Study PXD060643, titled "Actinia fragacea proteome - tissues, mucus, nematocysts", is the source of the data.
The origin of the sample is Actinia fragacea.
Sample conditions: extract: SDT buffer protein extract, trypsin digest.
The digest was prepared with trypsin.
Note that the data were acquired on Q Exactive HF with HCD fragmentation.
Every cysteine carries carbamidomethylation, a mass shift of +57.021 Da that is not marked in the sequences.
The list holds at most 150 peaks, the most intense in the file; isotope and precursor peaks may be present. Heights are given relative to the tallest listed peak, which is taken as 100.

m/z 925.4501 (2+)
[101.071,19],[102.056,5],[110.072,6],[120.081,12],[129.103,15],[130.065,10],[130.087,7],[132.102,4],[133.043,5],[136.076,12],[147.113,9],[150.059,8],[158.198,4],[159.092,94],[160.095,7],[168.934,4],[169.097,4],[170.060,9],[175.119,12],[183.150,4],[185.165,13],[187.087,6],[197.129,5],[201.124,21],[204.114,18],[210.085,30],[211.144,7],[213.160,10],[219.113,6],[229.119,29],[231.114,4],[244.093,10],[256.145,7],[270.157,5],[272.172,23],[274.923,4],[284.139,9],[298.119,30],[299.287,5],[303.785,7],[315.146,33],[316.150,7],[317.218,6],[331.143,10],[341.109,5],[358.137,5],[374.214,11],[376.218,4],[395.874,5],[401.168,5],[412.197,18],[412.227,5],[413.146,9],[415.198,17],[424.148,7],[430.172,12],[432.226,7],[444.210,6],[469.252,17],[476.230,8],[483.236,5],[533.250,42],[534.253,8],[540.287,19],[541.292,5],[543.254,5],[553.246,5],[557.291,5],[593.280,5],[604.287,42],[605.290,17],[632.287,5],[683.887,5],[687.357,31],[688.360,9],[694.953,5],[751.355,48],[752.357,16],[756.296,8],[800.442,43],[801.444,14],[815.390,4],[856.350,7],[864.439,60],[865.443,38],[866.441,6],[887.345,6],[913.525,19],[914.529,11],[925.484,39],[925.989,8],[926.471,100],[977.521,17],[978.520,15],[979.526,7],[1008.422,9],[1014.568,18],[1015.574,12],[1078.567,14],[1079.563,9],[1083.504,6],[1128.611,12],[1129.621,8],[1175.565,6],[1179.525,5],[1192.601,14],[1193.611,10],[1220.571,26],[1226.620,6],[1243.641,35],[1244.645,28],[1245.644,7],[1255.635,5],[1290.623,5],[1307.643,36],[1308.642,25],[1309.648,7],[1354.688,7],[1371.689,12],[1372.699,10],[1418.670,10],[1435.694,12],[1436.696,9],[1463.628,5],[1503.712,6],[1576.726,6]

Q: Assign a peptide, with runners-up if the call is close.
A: VEWQDNTILFAGGM[Oxidation]PR (99%)

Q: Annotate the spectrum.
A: immonium Q at 101.071, immonium E at 102.056, immonium F at 120.081, immonium W at 159.092, immonium W 13C at 160.095, y1 at 175.119, a2 at 201.124, internal FA at 219.113, b2 at 229.119, internal QD at 244.093, y2 at 272.172, internal WQ at 315.146, internal WQ 13C at 316.150, internal QDN at 358.137, y4-CH4SO at 412.227, b3 at 415.198, internal WQD at 430.172, internal DNTI at 444.210, y5-CH4SO at 469.252, y4 at 476.230, y5 at 533.250, y5 13C at 534.253, y6-CH4SO at 540.287, y6-CH4SO 13C at 541.292, b4 at 543.254, y6 at 604.287, y6 13C at 605.290, y7-CH4SO at 687.357, y7-CH4SO 13C at 688.360, y7 at 751.355, y7 13C at 752.357, y8-CH4SO at 800.442, y8-CH4SO 13C at 801.444, b7-NH3 at 856.350, y8 at 864.439, y8 13C at 865.443, y8 13C2 at 866.441, y9-CH4SO at 913.525, y9-CH4SO 13C at 914.529, y9 at 977.521, y9 13C at 978.520, y9 13C2 at 979.526, y10-CH4SO at 1014.568, y10-CH4SO 13C at 1015.574, y10 at 1078.567, y10 13C at 1079.563, y11-CH4SO at 1128.611, y11-CH4SO 13C at 1129.621, y11 at 1192.601, y11 13C at 1193.611, y12-CH4SO at 1243.641, y12-CH4SO 13C at 1244.645, y12-CH4SO 13C2 at 1245.644, y12-NH3 at 1290.623, y12 at 1307.643, y12 13C at 1308.642, y12 13C2 at 1309.648, y13-NH3 at 1418.670, y13 at 1435.694, y13 13C at 1436.696

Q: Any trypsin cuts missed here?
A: Missed cleavages: none.

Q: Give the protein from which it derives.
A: Lethal(2) giant larvae protein homolog 1-like isoform X1 (LOC116296285, A0A6P8I5D4, Actinia tenebrosa), residues 283 to 298.

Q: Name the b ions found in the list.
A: b2, b3 and b4.

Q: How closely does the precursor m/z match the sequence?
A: The computed m/z is 925.4487; the error is therefore +1.5 ppm.